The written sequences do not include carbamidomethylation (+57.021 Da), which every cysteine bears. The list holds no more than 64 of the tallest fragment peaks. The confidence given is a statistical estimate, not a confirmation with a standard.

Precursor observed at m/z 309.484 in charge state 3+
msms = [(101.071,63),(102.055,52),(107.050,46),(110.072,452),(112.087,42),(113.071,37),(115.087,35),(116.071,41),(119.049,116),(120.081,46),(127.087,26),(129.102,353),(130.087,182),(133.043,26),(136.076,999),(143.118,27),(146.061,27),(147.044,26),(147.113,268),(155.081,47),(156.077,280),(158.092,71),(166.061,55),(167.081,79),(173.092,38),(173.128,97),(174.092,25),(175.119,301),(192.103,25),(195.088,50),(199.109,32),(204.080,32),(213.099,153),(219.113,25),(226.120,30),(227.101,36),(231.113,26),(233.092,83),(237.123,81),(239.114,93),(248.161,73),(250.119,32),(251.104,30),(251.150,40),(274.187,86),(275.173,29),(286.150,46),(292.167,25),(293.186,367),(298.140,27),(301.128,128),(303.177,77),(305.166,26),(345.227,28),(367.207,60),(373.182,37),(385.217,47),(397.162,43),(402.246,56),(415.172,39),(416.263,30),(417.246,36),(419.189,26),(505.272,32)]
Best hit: TYNYHTK
Reliability: moderate
Measured neutral mass: 925.430 Da
Interpreted peaks:
imm(H)	110.072
y2-NH3++	116.071
y1-H2O	129.102
y1-NH3	130.087
imm(Y)	136.076
y1	147.113
a2	237.123
y2	248.161
y3-H2O	367.207
y3	385.217
int(NYH)	415.172

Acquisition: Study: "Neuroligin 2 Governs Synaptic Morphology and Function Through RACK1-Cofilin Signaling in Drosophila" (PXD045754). The sample was prepared from Drosophila melanogaster. Sample details: extract: affinity pull-down. Proteins were digested with trypsin. Run on Q Exactive, fragmented with HCD.